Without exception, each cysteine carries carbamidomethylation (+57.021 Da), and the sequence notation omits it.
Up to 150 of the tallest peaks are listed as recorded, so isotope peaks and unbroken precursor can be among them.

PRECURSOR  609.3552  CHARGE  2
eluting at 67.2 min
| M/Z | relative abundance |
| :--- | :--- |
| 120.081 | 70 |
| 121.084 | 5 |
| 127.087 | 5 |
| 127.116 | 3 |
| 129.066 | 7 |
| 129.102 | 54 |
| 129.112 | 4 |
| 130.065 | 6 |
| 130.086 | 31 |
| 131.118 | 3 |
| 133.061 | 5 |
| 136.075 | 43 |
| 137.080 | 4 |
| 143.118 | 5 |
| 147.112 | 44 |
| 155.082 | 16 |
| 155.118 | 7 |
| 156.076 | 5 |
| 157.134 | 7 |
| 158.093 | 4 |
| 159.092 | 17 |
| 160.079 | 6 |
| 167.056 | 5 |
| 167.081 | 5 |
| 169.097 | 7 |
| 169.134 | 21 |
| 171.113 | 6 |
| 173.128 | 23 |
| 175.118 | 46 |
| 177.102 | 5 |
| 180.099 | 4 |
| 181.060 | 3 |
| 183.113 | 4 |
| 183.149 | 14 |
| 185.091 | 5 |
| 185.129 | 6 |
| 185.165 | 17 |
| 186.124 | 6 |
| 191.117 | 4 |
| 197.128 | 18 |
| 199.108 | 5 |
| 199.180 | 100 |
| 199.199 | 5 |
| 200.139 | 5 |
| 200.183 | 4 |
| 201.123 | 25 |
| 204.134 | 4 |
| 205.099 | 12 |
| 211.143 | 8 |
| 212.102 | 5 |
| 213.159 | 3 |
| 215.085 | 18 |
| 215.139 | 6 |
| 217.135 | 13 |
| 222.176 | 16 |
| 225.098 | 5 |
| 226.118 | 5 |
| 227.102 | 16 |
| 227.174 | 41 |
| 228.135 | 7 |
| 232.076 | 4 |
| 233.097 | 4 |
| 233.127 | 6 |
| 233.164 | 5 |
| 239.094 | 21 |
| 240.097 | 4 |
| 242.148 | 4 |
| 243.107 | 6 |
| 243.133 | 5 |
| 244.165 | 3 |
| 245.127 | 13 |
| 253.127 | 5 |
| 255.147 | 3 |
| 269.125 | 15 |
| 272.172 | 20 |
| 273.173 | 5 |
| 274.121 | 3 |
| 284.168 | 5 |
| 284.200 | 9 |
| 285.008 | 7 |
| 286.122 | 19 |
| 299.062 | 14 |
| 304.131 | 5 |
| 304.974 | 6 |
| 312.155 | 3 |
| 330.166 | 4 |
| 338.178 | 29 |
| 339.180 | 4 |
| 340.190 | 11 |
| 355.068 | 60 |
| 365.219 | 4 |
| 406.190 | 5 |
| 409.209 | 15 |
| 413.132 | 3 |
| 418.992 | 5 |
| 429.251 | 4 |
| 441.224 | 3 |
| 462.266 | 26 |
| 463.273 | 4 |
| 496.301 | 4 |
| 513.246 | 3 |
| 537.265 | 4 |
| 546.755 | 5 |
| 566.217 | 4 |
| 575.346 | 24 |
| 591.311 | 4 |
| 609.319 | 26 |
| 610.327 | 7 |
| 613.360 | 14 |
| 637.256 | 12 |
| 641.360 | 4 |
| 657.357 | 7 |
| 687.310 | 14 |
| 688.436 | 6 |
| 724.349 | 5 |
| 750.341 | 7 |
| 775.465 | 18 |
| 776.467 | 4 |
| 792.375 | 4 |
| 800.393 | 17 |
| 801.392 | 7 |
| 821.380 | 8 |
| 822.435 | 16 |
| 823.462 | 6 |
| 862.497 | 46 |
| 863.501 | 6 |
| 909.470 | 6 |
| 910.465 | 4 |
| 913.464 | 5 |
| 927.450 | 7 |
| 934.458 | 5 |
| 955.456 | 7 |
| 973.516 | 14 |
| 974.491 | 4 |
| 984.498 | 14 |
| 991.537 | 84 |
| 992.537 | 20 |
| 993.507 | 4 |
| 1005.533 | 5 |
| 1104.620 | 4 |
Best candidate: LLESSLISLSR (very strong)
Mods: none
Error: -5.6 ppm
Explained intensity: 27%
Protein match: Activating molecule in BECN1-regulated autophagy protein 1 (Ambra1, A2AH22)
Location: 694-704
Neutral mass: 1216.696 Da
Order taken from the database: S8-S10
Fragment matches: 175.118 y1+, 462.266 y4+, 575.346 y5+, 688.436 y6+, 775.465 y7+, 862.497 y8+, 991.537 y9+, 1104.620 y10+, 227.174 b2+, 158.093 y1-NH3+, 245.127 y2-NH3+, 199.180 a2+, 312.155 LES-H2O internal, 330.166 LES internal, 129.112 imm(R), 200.183 a2+ isotope, 463.273 y4+ isotope, 776.467 y7+ isotope, 863.501 y8+ isotope, 992.537 y9+ isotope

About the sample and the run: The origin of the sample is Mus musculus. Sample conditions: material: male germ cells; fraction: fraction 4. Digestion was done with trypsin. Fragmentation was carried out by HCD, with Q Exactive HF as the instrument.